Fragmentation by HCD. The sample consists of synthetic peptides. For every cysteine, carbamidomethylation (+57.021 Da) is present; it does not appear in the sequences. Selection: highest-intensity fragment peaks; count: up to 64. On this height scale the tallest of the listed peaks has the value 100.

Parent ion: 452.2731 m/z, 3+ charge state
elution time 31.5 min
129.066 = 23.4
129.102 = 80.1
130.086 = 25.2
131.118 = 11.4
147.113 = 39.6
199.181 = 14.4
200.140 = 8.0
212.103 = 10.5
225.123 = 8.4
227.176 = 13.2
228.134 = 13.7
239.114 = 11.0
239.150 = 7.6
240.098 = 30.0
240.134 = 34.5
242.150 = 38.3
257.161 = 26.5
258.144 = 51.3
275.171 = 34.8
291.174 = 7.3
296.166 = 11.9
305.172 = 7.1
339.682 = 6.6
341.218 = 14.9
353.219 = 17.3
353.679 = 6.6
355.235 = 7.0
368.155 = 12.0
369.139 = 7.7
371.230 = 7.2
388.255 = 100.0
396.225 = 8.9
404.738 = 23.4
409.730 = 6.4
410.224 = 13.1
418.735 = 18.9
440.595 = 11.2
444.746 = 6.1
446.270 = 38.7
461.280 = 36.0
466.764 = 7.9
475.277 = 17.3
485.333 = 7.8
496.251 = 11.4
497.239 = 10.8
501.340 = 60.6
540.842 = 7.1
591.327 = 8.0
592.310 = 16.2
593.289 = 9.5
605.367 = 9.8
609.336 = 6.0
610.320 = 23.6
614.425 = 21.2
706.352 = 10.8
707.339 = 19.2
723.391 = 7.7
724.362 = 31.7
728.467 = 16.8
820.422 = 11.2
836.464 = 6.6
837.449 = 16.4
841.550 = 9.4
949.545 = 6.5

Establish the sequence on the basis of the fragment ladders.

Precursor m/z 452.2731 at 3+ works out to 1353.797 Da neutral mass.

In the y series, reading runs from the C-terminus and begins at water plus a proton (19.018):
y1 147.113: +128.095 = K
y2 275.171: +128.058 = Q
y3 388.255: +113.084 = L/I
y4 501.340: +113.085 = L/I
y5 614.425: +113.085 = L/I
y6 728.467: +114.042 = N
y7 841.550: +113.083 = L/I
From: last y ion; to: whole peptide (MH+); difference: 513.25 = a stretch of undetermined residues

Partial sequence: {513.25}LNLLLQK. Read L as L or I.

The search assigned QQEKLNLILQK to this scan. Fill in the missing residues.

The gap of 513.25 is QQEK, calculated 513.255.
Calculated mass 1353.798 Da; observed 1353.797 Da.

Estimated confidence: 0.99
Interpreted peaks:
mz,ion
147.113,y1
275.171,y2
388.255,y3
501.340,y4
614.425,y5
728.467,y6
841.550,y7
129.102,y1-H2O
130.086,y1-NH3
257.161,y2-H2O
258.144,y2-NH3
371.230,y3-NH3
540.842,y9-H2O++
605.367,y10-NH3++
239.114,b2-H2O
240.098,b2-NH3
368.155,b3-H2O
369.139,b3-NH3
496.251,b4-H2O
497.239,b4-NH3
609.336,b5-H2O
610.320,b5-NH3
305.172,b5-H2O++
724.362,b6-NH3
836.464,b7-H2O
837.449,b7-NH3
418.735,b7-H2O++
949.545,b8-H2O
475.277,b8-H2O++
446.270,p-H2O+++
199.181,internal-LI-CO
200.140,internal-LN-CO
227.176,internal-LI
228.134,internal-LN
242.150,internal-LQ
341.218,internal-LNL
355.235,internal-ILQ